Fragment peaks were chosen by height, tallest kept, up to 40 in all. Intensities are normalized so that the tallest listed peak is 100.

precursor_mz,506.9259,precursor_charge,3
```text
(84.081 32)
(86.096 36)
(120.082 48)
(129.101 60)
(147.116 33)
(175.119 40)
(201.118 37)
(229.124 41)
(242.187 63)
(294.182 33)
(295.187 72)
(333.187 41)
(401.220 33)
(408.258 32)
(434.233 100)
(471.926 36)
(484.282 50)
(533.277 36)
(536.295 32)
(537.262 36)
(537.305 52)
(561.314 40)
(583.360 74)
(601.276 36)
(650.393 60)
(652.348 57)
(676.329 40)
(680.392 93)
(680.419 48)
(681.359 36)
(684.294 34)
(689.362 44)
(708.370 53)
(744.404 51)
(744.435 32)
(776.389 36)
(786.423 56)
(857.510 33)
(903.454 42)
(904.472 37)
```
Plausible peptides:
* KQINVC[Carbamidomethyl]SQLDWK, 0.99
Formula: C66H107N19O20S | Monoisotopic mass: 1517.7660 Da | Precursor mass error: -6.7 ppm | Share of listed intensity explained: 24% | Backbone bonds with an ion: 7 of 11 | From protein: Nuclear pore complex protein Nup98-Nup96 (NUP98, P52948) | Protein's organism: Homo sapiens
Ion assignments:
- y2+, 333.19
- y4+, 561.31
- y5+, 689.36
- y6+, 776.39
- b4+, 484.28
- b5+, 583.36
- b9++, 536.30
- y1-H2O+, 129.10
- K-NH3 immonium, 84.08
- L/I immonium, 86.10

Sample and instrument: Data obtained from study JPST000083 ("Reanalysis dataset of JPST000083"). The biological source of the sample is Homo sapiens. Sample conditions: strain: 414C2 induced pluripotent stem cell line; material: cells. Digestion enzyme: trypsin. Note that the instrument was TripleTOF 5600.